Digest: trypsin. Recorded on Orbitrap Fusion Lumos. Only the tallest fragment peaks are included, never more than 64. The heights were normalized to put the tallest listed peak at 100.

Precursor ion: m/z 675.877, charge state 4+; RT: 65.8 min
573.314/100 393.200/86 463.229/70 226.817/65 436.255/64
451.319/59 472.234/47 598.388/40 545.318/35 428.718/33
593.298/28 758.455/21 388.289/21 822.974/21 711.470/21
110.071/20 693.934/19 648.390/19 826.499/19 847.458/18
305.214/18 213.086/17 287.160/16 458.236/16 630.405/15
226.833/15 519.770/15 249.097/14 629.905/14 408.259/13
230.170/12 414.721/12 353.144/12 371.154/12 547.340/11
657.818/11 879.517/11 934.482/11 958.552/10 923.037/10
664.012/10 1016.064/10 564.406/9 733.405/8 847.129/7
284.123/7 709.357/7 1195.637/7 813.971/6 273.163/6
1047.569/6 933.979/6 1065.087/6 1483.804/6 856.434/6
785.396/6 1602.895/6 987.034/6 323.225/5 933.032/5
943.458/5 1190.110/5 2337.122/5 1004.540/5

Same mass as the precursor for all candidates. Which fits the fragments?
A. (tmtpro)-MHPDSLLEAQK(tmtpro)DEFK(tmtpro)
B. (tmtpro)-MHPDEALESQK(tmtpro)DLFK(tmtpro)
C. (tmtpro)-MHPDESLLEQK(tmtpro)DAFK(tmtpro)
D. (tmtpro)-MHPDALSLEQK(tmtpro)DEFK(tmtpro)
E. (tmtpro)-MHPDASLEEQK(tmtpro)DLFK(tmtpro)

E
Looking at matched b and y ions, we get 10 for A, 15 for B, 9 for C, 13 for D and 24 for E.

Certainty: very strong
Peaks accounted for: 451.319 -> y1 | 598.388 -> y2 | 711.470 -> y3 | 826.499 -> y4 | 629.905 -> y5^2 | 693.934 -> y6^2 | 758.455 -> y7^2 | 822.974 -> y8^2 | 879.517 -> y9^2 | 923.037 -> y10^2 | 958.552 -> y11^2 | 1016.064 -> y12^2 | 436.255 -> b1 | 573.314 -> b2 | 287.160 -> b2^2 | 785.396 -> b4 | 393.200 -> b4^2 | 856.434 -> b5 | 428.718 -> b5^2 | 943.458 -> b6 | 472.234 -> b6^2 | 593.298 -> b8^2 | 657.818 -> b9^2 | 664.012 -> b12^3 | 813.971 -> y8-H2O^2 | 463.229 -> b6-H2O^2 | 519.770 -> b7-H2O^2 | 408.259 -> a1 | 545.318 -> a2 | 213.086 -> PD internal | 284.123 -> PDA internal | 371.154 -> PDAS internal | 110.071 -> imm. H | 305.214 -> whole tag | 630.405 -> y5^2 M+1